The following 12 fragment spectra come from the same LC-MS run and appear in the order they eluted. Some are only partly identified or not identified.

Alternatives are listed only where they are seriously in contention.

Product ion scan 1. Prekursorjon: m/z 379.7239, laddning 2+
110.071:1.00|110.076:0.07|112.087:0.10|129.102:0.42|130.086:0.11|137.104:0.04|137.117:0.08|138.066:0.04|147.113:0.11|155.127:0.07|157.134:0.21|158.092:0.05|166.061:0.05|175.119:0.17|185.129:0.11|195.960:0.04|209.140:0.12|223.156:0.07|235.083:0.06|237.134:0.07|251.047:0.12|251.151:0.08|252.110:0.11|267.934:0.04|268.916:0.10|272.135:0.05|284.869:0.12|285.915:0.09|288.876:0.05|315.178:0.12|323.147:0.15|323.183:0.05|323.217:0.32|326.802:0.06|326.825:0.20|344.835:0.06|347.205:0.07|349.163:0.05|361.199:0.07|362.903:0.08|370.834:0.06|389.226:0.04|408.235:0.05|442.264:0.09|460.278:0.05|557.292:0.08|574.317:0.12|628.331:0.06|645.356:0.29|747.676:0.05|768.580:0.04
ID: no reliable match

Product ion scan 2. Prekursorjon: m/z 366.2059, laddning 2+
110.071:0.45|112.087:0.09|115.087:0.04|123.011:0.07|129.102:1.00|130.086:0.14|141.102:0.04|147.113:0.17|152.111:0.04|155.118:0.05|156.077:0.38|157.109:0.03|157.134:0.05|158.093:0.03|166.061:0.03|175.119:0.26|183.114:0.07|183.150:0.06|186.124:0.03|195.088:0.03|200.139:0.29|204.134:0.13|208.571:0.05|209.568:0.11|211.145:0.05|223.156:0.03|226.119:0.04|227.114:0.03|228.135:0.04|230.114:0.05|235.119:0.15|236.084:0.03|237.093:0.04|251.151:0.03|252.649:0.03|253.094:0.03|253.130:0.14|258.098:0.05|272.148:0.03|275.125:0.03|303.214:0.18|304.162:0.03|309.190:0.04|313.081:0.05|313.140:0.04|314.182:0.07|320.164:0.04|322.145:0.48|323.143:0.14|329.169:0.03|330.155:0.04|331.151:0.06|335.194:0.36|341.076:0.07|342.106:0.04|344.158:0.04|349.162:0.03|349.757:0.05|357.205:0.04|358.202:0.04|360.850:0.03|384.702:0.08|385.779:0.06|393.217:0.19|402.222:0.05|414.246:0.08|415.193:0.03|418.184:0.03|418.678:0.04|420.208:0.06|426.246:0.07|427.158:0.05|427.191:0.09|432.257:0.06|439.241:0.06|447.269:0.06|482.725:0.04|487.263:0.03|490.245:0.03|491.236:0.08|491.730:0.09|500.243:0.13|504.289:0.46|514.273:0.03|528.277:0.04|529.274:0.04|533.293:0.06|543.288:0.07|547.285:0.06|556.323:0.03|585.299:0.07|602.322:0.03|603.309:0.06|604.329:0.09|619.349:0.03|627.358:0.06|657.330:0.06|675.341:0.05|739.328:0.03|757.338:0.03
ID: none found

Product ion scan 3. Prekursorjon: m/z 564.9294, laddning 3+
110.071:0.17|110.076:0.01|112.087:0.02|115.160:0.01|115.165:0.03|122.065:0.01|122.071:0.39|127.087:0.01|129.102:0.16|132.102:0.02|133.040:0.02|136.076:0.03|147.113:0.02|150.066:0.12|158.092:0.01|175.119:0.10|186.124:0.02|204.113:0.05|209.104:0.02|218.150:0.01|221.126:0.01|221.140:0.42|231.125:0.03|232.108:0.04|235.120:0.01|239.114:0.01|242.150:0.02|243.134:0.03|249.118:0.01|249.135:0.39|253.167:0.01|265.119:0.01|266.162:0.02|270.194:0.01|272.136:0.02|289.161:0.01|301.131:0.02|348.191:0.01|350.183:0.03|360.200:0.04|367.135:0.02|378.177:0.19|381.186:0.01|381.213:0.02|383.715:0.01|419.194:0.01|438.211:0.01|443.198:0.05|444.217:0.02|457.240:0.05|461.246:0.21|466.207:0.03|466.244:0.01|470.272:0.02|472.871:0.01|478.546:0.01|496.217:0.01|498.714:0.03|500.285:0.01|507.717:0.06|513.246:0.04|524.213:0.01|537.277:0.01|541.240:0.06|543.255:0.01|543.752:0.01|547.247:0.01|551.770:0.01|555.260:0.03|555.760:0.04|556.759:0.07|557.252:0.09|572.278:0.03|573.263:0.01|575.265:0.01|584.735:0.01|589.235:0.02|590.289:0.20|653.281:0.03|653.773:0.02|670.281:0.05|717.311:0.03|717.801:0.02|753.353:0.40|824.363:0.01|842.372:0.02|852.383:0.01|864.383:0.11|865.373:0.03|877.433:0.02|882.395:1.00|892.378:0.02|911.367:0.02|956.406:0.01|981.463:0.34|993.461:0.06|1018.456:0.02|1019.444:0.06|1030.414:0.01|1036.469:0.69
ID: KHTAAHDYDHEQQL, probability 0.50
What each peak is:
H immonium 110.071
y1 132.102
Y immonium 136.076
y2-H2O 242.150
y2-NH3 243.134
b2-NH3 249.135
b2 266.162
b3-NH3 350.183
b7^2+ 381.186
y8^2+ 524.213
b11^2+ 653.281
b12^2+ 717.311
y8-NH3 1030.414

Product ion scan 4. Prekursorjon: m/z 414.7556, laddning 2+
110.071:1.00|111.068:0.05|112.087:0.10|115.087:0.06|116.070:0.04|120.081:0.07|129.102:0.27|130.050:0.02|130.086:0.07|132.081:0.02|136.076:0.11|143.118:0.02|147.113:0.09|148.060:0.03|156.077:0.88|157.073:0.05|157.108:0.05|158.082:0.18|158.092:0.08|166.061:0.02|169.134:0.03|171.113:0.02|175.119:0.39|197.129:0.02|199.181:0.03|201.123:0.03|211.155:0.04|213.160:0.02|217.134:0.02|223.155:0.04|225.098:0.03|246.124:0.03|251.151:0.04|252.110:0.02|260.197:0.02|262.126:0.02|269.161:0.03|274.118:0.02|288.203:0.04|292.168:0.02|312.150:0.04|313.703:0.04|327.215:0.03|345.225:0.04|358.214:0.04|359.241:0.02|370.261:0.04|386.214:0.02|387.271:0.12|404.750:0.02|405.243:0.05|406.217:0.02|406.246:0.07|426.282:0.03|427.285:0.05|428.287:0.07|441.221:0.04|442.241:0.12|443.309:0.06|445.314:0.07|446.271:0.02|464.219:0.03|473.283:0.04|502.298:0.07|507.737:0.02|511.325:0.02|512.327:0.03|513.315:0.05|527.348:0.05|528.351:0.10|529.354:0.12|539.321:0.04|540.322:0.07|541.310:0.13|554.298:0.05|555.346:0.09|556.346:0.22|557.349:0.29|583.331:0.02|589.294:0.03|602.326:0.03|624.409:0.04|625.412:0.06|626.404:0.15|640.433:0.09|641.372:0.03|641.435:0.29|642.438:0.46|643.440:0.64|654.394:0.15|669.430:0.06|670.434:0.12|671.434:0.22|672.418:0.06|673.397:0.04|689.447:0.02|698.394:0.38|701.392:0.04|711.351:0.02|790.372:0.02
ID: IGRDVLR, probability 0.90
What each peak is:
R-NH3 immonium 112.087
a2 143.118
y1-H2O 157.108
y1-NH3 158.092
b2 171.113
y1 175.119
y2 288.203
b3 327.215
y6^2+ 358.214
y3 387.271
prec-NH3^2+ 406.246
b4 442.241
y4 502.298
a5 513.315
b5 541.310
y5-NH3 641.372
b6 654.394
y6-NH3 698.394

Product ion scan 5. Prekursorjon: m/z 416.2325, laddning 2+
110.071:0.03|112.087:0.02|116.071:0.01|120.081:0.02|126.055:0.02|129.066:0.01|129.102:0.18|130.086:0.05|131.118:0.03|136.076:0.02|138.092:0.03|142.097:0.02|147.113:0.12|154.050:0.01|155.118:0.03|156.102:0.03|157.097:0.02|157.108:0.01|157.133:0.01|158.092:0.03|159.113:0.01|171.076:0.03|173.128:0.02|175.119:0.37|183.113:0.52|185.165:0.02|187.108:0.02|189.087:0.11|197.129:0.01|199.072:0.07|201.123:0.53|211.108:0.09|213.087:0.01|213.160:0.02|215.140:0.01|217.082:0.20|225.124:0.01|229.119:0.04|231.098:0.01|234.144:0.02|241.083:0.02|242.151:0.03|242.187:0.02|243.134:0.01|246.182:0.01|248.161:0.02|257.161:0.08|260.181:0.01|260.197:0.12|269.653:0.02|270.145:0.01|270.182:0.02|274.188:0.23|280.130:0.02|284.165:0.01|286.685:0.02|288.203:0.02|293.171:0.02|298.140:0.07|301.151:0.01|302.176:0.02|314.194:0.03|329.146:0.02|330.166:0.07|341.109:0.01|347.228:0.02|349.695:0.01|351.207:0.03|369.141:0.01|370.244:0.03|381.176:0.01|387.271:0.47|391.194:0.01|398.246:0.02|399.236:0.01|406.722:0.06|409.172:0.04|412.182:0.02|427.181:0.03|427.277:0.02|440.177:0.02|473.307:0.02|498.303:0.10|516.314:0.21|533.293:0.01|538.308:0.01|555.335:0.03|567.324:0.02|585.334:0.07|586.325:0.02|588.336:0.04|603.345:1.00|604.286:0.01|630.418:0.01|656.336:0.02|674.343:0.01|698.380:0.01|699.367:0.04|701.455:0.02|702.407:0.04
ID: EVSEIVR, probability 0.95
What each peak is:
R-NH3 immonium 112.087
y1-H2O 157.108
y1-NH3 158.092
internal-VS-CO 159.113
y1 175.119
internal-IV-CO 185.165
internal-VS 187.108
internal-SE-CO 189.087
internal-SE-H2O 199.072
a2 201.123
b2-H2O 211.108
internal-IV 213.160
internal-EI-CO 215.140
internal-SE 217.082
internal-EI-H2O 225.124
b2 229.119
internal-EI 243.134
y2-NH3 257.161
y2 274.188
y5-H2O^2+ 293.171
b3-H2O 298.140
y5^2+ 302.176
internal-SEI 330.166
y3-NH3 370.244
y3 387.271
b4-H2O 427.181
y4-H2O 498.303
y4 516.314
y5-H2O 585.334
y5-NH3 586.325
y5 603.345

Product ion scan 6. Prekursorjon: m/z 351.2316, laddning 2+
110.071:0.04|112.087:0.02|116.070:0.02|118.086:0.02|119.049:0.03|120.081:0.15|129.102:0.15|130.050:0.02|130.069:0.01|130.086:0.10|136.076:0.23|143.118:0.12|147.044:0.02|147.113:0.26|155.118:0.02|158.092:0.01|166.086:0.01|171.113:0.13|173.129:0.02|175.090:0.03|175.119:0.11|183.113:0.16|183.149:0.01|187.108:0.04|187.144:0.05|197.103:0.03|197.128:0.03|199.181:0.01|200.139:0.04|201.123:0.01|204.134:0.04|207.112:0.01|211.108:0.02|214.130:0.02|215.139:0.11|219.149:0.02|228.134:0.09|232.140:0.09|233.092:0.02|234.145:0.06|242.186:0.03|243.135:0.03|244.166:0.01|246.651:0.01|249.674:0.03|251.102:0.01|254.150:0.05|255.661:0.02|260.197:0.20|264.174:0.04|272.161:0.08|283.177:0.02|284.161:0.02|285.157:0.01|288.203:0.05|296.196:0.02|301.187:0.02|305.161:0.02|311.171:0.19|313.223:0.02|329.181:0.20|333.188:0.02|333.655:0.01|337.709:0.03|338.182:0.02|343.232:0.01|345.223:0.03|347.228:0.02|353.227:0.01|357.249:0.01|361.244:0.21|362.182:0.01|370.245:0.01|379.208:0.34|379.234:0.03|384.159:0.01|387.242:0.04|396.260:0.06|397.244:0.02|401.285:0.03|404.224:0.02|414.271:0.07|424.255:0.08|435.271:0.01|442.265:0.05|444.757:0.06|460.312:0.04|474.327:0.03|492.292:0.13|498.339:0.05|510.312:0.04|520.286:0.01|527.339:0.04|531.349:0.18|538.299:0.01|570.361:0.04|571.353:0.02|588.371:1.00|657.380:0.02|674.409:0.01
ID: LGGITLK, probability 0.90
What each peak is:
y1-H2O 129.102
y1-NH3 130.086
a2 143.118
y1 147.113
b2 171.113
internal-IT-CO 187.144
internal-IT-H2O 197.128
a3 200.139
internal-IT 215.139
b3 228.134
y2-H2O 242.186
internal-GIT-H2O 254.150
y2 260.197
internal-GIT 272.161
internal-GGIT 329.181
y3-H2O 343.232
y3 361.244
a5 414.271
b5-H2O 424.255
b5 442.265
y4 474.327
y5 531.349
y6-H2O 570.361
y6 588.371

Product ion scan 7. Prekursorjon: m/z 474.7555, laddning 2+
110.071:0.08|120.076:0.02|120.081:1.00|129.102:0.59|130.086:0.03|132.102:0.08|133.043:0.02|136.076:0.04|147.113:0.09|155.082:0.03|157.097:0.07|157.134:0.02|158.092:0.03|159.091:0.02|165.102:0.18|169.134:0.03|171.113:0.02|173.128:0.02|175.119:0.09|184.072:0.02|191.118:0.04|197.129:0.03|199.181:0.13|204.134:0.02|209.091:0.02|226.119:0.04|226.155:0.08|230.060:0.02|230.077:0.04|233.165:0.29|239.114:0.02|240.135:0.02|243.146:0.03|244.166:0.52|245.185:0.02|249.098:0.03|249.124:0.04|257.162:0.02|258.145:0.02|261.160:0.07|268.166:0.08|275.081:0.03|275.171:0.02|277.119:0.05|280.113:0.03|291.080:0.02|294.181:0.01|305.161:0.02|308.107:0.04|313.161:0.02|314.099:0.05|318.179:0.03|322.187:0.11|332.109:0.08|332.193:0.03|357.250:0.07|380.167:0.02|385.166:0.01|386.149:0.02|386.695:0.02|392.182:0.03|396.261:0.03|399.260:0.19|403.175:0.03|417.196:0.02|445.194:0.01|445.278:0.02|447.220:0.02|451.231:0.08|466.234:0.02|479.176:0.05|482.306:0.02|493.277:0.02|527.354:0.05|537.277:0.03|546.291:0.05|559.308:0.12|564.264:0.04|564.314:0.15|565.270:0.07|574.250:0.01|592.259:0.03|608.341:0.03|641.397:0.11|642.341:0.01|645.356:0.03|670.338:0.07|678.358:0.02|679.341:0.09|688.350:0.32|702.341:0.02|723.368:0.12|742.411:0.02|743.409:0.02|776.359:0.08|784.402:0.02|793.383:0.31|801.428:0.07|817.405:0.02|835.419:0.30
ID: IFESDLPK, probability 0.95
What each peak is:
F immonium 120.081
y1-H2O 129.102
y1-NH3 130.086
y1 147.113
y2-H2O 226.155
a2 233.165
b2-H2O 243.146
y2 244.166
internal-FE-CO 249.124
b2 261.160
internal-FE 277.119
internal-ESD-H2O 314.099
internal-ESD 332.109
y3 357.250
internal-ESDL 445.194
internal-FESD 479.176
y5 559.308
a5 564.264
b5-H2O 574.250
b5 592.259
y6-H2O 670.338
y6 688.350
y7-H2O 817.405
y7 835.419

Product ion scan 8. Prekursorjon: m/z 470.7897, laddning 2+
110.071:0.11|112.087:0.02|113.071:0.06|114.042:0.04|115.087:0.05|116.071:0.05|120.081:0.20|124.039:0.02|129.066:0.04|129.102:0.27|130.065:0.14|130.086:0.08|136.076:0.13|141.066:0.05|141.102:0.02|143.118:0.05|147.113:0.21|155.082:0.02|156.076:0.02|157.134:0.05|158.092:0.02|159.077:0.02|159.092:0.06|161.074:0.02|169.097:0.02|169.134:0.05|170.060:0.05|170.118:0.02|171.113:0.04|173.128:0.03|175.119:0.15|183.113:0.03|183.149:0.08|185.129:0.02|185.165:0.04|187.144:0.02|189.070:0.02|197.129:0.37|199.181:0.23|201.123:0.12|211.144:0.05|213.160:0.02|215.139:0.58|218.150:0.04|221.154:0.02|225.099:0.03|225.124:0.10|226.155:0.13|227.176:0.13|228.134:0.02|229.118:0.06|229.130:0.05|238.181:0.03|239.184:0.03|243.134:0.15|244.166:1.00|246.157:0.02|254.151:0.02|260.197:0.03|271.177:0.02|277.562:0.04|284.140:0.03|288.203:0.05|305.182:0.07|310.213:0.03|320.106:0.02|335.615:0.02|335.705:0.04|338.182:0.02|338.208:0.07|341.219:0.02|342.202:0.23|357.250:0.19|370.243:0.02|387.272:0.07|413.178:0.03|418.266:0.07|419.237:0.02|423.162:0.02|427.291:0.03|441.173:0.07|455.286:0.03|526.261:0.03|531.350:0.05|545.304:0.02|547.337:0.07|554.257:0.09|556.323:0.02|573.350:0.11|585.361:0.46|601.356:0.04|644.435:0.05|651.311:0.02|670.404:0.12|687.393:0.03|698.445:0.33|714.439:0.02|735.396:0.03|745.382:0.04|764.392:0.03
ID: ELLIDLPK, probability 0.70
What each peak is:
y1-H2O 129.102
y1-NH3 130.086
y1 147.113
a2 215.139
b2-H2O 225.124
y2-H2O 226.155
b2 243.134
y2 244.166
b3-H2O 338.208
internal-LID 342.202
y3 357.250
internal-LLID 455.286
y5 585.361
y6 698.445
Likely co-fragmented peptide: TDSHIPILILSAK [z=3] - y2 218.150, y3 305.182, y4 418.266, b4 441.173, y5 531.350, b5 554.257, y6 644.435, b6 651.311, b7 764.392

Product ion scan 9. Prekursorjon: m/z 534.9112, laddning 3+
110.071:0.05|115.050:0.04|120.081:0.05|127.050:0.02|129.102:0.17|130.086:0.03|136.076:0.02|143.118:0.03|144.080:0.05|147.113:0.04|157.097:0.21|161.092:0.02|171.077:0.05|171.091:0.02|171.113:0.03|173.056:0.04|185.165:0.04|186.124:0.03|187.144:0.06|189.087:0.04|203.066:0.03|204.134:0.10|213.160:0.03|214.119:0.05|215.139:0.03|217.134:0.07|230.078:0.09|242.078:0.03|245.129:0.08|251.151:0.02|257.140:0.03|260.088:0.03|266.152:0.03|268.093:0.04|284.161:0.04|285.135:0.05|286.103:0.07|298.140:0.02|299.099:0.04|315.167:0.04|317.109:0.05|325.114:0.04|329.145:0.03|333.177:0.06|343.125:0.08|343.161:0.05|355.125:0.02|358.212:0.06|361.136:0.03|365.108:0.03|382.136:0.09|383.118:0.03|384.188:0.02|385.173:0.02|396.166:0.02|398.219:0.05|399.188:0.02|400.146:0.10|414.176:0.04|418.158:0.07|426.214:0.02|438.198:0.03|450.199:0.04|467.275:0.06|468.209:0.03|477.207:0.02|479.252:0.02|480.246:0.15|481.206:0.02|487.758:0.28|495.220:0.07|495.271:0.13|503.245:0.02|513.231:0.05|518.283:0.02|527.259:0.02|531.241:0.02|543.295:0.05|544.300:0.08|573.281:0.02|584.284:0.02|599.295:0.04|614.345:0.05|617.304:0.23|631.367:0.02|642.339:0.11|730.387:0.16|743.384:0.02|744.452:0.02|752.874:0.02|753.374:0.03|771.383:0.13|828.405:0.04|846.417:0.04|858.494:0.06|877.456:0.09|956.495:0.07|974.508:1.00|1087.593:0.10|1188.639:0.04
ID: unassigned
Some peaks fit a peptide that may have been co-isolated: VGGDSTLPFLHFEGK [z=3] - y1 147.113, b2 157.097, y2 204.134, b3 214.119, b4 329.145, y3 333.177, y4 480.246, y5 617.304, y6 730.387, y7 877.456, y8 974.508, y9 1087.593, y10 1188.639

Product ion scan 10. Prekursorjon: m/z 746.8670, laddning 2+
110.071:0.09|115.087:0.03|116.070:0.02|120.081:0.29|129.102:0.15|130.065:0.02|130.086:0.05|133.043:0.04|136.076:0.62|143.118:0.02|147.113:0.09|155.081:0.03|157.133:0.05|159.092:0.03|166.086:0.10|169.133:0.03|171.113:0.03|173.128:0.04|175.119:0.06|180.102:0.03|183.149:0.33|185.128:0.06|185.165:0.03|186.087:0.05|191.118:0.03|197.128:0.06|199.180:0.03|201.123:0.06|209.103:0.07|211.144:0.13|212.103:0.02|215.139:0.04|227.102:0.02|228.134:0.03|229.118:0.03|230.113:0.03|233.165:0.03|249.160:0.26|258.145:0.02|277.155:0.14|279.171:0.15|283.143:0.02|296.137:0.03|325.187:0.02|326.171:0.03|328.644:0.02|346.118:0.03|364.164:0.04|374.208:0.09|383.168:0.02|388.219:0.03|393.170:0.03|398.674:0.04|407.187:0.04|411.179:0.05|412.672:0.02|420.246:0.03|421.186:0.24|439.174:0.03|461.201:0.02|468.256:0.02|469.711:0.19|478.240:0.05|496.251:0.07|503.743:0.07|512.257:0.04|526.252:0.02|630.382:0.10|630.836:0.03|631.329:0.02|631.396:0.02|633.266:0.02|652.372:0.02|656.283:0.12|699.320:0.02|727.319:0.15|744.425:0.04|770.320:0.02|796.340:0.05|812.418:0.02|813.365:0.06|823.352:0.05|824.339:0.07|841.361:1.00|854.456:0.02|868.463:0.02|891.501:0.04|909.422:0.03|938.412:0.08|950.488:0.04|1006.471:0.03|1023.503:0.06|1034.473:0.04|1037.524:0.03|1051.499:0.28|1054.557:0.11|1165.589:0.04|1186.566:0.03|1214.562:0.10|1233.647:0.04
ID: unassigned

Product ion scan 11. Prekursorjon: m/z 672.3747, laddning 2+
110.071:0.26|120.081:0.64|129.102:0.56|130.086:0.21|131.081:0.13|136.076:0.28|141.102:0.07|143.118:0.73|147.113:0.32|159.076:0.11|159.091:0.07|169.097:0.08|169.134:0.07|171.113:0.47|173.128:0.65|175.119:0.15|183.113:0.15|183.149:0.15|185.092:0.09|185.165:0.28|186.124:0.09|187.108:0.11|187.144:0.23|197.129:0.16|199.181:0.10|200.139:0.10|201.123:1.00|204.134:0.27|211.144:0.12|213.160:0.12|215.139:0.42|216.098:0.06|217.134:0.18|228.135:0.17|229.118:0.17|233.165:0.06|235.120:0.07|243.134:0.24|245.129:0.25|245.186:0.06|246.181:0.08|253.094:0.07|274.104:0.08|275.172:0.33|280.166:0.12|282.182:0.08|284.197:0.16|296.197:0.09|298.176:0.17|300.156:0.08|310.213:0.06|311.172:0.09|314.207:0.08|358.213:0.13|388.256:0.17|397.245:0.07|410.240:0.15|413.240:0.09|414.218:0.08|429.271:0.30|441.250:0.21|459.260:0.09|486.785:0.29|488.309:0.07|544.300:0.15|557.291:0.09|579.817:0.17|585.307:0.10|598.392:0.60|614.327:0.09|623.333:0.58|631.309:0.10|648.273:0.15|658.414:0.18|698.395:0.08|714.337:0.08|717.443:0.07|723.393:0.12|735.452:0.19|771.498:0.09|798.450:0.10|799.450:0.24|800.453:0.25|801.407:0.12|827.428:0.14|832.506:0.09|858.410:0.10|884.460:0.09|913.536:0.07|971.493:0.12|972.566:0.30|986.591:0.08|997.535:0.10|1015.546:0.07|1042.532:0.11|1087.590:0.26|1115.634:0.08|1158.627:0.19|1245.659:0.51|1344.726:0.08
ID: DIENTLGLLEVK, probability 0.90
What each peak is:
y1-H2O 129.102
y1-NH3 130.086
y1 147.113
a2 201.123
b2 229.118
y2 246.181
y4 488.309
y6 658.414
y7 771.498
y9 986.591
y10 1115.634

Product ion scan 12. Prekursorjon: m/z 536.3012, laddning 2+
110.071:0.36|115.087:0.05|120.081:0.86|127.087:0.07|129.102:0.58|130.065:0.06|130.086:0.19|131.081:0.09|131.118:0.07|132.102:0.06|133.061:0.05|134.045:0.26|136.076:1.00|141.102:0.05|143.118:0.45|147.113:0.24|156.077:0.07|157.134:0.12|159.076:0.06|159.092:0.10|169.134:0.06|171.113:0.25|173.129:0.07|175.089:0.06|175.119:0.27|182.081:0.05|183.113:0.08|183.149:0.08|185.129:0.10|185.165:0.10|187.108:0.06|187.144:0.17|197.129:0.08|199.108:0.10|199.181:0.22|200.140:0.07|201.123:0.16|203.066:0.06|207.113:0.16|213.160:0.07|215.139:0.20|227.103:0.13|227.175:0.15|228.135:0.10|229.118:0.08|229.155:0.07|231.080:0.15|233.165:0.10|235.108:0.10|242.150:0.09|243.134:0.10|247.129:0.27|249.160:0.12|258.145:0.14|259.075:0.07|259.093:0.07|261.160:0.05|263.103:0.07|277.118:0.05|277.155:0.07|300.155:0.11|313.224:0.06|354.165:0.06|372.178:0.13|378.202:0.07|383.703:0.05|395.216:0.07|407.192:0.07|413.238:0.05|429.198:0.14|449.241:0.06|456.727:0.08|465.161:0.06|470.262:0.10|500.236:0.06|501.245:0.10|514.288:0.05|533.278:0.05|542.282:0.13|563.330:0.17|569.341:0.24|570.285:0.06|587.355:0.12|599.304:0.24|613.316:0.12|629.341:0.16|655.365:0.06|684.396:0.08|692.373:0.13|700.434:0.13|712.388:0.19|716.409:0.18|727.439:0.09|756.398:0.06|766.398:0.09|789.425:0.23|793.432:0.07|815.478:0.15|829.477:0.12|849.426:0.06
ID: none found

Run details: Digestion protease: trypsin. MS/MS on Orbitrap Exploris 480, fragmentation by HCD.